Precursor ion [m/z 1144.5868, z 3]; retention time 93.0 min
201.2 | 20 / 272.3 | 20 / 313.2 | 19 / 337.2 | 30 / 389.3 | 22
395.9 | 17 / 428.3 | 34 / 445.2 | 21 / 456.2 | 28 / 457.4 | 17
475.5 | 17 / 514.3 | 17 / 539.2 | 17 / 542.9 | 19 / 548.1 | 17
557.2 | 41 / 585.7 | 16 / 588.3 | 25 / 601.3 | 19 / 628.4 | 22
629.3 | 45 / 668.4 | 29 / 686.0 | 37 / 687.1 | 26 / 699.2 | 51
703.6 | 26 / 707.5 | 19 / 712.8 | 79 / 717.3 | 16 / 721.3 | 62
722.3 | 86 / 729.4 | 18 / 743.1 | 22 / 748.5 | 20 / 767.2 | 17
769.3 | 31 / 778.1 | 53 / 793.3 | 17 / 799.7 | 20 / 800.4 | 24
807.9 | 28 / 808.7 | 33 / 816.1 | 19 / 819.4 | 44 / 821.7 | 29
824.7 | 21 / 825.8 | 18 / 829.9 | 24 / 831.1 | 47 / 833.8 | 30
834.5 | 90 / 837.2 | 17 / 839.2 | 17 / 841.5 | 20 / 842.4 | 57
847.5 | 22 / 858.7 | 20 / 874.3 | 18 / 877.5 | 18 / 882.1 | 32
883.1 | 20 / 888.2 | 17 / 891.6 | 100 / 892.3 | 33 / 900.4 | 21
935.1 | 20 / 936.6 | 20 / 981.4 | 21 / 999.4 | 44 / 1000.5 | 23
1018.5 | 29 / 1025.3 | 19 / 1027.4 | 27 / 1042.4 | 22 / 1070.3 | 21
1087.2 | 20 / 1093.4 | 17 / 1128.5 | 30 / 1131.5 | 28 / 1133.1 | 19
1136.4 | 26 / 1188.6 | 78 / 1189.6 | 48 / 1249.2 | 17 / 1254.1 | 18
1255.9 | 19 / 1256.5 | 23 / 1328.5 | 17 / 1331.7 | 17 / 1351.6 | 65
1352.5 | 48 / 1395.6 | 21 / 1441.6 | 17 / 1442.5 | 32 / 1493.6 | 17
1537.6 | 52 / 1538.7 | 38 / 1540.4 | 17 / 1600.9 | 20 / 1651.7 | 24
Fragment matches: 588.3 (y5); 1018.5 (y9); 1131.5 (y10); 1188.6 (y11); 1351.6 (y12); 1537.6 (y14); 456.2 (b4); 699.2 (b7); 900.4 (b10); 999.4 (b11); 1128.5 (b12); 1256.5 (b13); 629.3 (b13 2+); 686.0 (b14 2+); 1441.6 (b15); 721.3 (b15 2+); 778.1 (b16 2+); 891.6 (b18 2+); 981.4 (b11-H2O); 1249.2 (b25-H2O 2+); 1000.5 (b11 iso1); 1189.6 (y11 iso1); 1352.5 (y12 iso1); 1538.7 (y14 iso1)
Rank 1: RVSIGDAGSGVEQNALQVLDAYGLTVDDISVNR
Certainty: 99%
PTMs: none
Chemical formula: C145H239N43O53
Monoisotopic mass: 3430.7328 Da
Share of listed intensity explained: 34%
Cleavages seen: 16 of 32
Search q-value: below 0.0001
Protein match: TRAP transporter solute receptor, TAXI family (HMPREF0389_00704, D6GPT1)
Protein's organism: Filifactor alocis
Observed mass: 3430.739 Da
Residues whose order the peaks leave open: R1-I4, G5-A7, G8-G10, Q17-V18, D20-A21, T25-D28, I29-R33

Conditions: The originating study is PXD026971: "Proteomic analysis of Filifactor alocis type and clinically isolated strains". The biological source of the sample is Filifactor alocis. Sample details: material: cells; medium: fastidious anaerobe agar; time: 3 days; extract: tryptic digest (PreOmics iST). Proteolysis: trypsin. Acquisition details: instrument Orbitrap Fusion, fragmentation HCD. Fragments were measured at unit resolution, so match them within 0.5 m/z.